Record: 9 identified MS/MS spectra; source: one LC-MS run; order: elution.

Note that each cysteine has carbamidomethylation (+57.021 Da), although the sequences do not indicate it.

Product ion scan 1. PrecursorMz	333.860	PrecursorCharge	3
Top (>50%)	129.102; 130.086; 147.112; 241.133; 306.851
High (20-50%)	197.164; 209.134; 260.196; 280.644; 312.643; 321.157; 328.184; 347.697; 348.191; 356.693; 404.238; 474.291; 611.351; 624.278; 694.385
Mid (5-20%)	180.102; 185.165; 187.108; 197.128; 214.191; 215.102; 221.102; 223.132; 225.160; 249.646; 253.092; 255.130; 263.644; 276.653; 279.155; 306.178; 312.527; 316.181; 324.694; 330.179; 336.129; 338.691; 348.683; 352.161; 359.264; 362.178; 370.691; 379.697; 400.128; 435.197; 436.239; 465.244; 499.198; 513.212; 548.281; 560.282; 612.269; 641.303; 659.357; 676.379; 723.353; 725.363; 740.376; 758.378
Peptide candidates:
* KIM(ox)HDVIK | 99%
Cleavages seen: 7 of 7; Species: Homo sapiens
Identified fragments: 147.112 = y1, 260.196 = y2, 359.264 = y3, 474.291 = y4, 611.351 = y5, 306.178 = y5++, 758.378 = y6, 379.697 = y6++, 436.239 = y7++, 263.644 = b4++, 641.303 = b5, 321.157 = b5++, 740.376 = b6, 370.691 = b6++, 129.102 = y1-H2O, 130.086 = y1-NH3, 694.385 = y6-CH4SO, 347.697 = y6-CH4SO++, 404.238 = y7-CH4SO++, 225.160 = b2-NH3, 255.130 = b4-NH3++, 624.278 = b5-NH3, 312.643 = b5-NH3++, 676.379 = b6-CH4SO, 723.353 = b6-NH3, 362.178 = b6-NH3++, 214.191 = a2, 312.527 = p-CH4SO+++, 328.184 = p-NH3+++, 187.108 = internal DV-CO, 215.102 = internal DV, 253.092 = internal HD, 352.161 = internal HDV, 400.128 = internal M(ox)HD, 465.244 = internal HDVI, 499.198 = internal M(ox)HDV, 513.212 = internal IM(ox)HD

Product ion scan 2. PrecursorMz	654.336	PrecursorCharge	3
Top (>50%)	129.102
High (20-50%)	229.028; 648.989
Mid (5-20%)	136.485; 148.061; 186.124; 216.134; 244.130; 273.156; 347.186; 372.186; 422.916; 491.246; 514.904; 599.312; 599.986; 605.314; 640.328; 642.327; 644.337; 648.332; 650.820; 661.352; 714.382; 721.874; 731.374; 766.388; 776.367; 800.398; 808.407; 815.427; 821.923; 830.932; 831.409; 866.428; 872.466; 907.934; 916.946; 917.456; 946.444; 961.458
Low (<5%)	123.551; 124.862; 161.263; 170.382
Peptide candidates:
* KTAEAGGVTGKGQDGIGSKAE | 99%
Cleavages seen: 9 of 20; Species: Homo sapiens
Identified fragments: 148.061 = y1, 491.246 = y5, 661.352 = y7, 961.458 = y10, 766.388 = y17++, 866.428 = y19++, 916.946 = y20++, 714.382 = b8, 815.427 = b9, 650.820 = b14++, 648.332 = p-H2O+++, 273.156 = internal GSK

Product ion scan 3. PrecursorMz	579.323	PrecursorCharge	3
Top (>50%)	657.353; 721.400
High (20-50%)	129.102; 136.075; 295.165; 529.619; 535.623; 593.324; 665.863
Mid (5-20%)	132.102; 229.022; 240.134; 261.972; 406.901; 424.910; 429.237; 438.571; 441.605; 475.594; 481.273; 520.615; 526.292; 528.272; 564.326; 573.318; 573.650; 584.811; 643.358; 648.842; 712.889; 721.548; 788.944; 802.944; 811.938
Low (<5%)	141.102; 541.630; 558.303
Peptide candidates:
* KNRAGSSRQSIQKYI | 90%
Cleavages seen: 5 of 14; Species: Homo sapiens
Identified fragments: 132.102 = y1, 295.165 = y2, 429.237 = b8++, 593.324 = b11++, 657.353 = b12++, 721.400 = b13++, 528.272 = b10-NH3++, 584.811 = b11-NH3++, 648.842 = b12-NH3++, 712.889 = b13-NH3++, 573.318 = p-H2O+++, 573.650 = p-NH3+++, 136.075 = immonium Y

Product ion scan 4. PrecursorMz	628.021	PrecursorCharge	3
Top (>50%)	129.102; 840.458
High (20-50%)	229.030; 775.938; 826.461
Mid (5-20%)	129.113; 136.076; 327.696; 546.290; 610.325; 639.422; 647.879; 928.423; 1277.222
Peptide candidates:
* KRAAVLLEQERQQEIA | 90%
Cleavages seen: 4 of 15; Species: Homo sapiens
Identified fragments: 639.422 = b6, 647.879 = b11++, 775.938 = b13++, 840.458 = b14++, 129.113 = immonium R

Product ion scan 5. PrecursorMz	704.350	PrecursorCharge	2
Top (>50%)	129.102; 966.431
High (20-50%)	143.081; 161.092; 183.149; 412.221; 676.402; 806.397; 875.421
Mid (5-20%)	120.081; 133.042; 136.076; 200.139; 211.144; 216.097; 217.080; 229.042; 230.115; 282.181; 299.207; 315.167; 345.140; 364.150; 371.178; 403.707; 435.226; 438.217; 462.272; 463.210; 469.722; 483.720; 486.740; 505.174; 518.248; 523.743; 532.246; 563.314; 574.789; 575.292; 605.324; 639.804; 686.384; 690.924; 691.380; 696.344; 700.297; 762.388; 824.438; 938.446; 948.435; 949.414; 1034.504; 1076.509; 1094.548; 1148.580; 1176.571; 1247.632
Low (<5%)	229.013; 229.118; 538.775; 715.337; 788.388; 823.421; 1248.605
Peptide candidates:
* KAVYTQDCPLAAA | 99%
Cleavages seen: 10 of 12; Species: Homo sapiens
Identified fragments: 161.092 = y2, 200.139 = b2, 299.207 = b3, 462.272 = b4, 563.314 = b5, 691.380 = b6, 806.397 = b7, 403.707 = b7++, 966.431 = b8, 483.720 = b8++, 532.246 = b9++, 1176.571 = b10, 1247.632 = b11, 143.081 = y2-H2O, 282.181 = b3-NH3, 788.388 = b7-H2O, 948.435 = b8-H2O, 949.414 = b8-NH3, 523.743 = b9-NH3++, 938.446 = a8, 1148.580 = a10, 345.140 = internal TQD, 371.178 = internal CPL, 435.226 = internal AVYT, 505.174 = internal TQDC, 133.042 = immonium C(cam), 136.076 = immonium Y

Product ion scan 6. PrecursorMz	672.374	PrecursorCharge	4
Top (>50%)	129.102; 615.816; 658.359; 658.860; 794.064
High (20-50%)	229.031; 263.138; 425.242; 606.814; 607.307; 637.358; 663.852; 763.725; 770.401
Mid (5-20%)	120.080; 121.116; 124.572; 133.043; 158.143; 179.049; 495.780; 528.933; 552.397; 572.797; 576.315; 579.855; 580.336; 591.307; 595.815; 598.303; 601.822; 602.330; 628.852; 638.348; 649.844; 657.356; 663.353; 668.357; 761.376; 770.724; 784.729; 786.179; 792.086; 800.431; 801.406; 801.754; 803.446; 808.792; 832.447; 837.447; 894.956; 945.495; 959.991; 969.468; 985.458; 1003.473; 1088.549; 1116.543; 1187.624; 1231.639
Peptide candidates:
* KRLIGRRYDDPEVQKDIKNVPF | 90%
Cleavages seen: 9 of 21; Species: Homo sapiens
Identified fragments: 263.138 = y2, 832.447 = y7, 658.860 = y11++, 1088.549 = y18++, 763.725 = y19+++, 579.855 = b9++, 637.358 = b10++, 425.242 = b10+++, 576.315 = b14+++, 657.356 = b16+++, 808.792 = b20+++, 894.956 = y15-H2O++, 628.852 = b10-NH3++, 120.080 = immonium F

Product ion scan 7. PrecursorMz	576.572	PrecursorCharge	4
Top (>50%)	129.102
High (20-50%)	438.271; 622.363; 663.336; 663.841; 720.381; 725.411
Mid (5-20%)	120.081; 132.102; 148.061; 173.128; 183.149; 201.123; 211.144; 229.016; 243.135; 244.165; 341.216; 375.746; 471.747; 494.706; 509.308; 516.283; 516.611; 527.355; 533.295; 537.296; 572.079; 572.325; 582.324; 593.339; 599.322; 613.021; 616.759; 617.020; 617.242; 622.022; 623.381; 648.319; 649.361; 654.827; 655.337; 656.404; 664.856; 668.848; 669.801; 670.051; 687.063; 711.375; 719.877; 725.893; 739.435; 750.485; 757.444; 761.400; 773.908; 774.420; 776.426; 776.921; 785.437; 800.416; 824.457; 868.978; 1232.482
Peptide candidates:
* KVLSVETPLSIQAHPNKELAE | 90%
Cleavages seen: 7 of 20; Species: Homo sapiens
Identified fragments: 148.061 = y1, 800.416 = y7, 668.848 = y12++, 773.908 = y14++, 516.283 = y14+++, 527.355 = b5, 656.404 = b6, 757.444 = b7, 572.325 = b16+++, 211.144 = b2-NH3, 739.435 = b7-H2O, 572.079 = p-H2O++++
Apparently also in the isolation window: KDIIRQPSEEEIIKLAPPPK [z=4] - 244.165 = y2, 341.216 = y3, 438.271 = y4, 509.308 = y5, 750.485 = y7

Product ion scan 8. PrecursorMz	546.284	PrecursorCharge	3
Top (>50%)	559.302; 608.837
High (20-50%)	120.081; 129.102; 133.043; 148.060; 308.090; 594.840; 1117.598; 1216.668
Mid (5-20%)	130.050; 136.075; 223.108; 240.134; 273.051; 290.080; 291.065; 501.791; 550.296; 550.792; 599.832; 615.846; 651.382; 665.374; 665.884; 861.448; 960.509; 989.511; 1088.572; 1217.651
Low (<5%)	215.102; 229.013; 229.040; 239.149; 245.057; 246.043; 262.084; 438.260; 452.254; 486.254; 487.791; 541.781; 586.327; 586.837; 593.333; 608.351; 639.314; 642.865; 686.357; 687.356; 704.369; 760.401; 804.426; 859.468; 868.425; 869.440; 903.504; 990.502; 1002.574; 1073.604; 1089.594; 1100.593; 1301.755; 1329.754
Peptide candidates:
* KQTFERLVDVICE | 99%
Cleavages seen: 6 of 12; Species: Homo sapiens
Identified fragments: 148.060 = y1, 308.090 = y2, 903.504 = b7, 452.254 = b7++, 1002.574 = b8, 501.791 = b8++, 1117.598 = b9, 559.302 = b9++, 1216.668 = b10, 608.837 = b10++, 1329.754 = b11, 665.374 = b11++, 130.050 = y1-H2O, 290.080 = y2-H2O, 239.149 = b2-H2O, 240.134 = b2-NH3, 120.081 = b2-H2O++, 550.296 = b9-H2O++, 550.792 = b9-NH3++, 599.832 = b10-H2O++, 1301.755 = a11, 215.102 = internal VD, 133.043 = immonium C(cam)

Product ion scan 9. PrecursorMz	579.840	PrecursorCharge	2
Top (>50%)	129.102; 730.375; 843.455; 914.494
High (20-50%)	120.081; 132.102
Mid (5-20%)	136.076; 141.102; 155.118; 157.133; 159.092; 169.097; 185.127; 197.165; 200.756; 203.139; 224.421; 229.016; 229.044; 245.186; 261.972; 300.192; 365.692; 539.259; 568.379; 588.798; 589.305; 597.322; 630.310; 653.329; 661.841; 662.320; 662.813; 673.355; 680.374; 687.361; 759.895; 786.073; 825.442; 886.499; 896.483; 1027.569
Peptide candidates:
* KGTDTVAGLALI | 90%
Cleavages seen: 5 of 11; Species: Homo sapiens
Identified fragments: 132.102 = y1, 245.186 = y2, 673.355 = b7, 730.375 = b8, 365.692 = b8++, 843.455 = b9, 914.494 = b10, 1027.569 = b11, 169.097 = b2-NH3, 825.442 = b9-H2O, 896.483 = b10-H2O, 886.499 = a10, 157.133 = internal LA-CO, 185.127 = internal LA

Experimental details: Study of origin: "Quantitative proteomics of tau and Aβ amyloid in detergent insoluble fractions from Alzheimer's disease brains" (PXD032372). The sample is from Homo sapiens. Sample conditions: material: frontal cortex; clinical group: Alzheimer's disease. Digestion: Lys-N. Which instrument and fragmentation? Orbitrap Eclipse and HCD.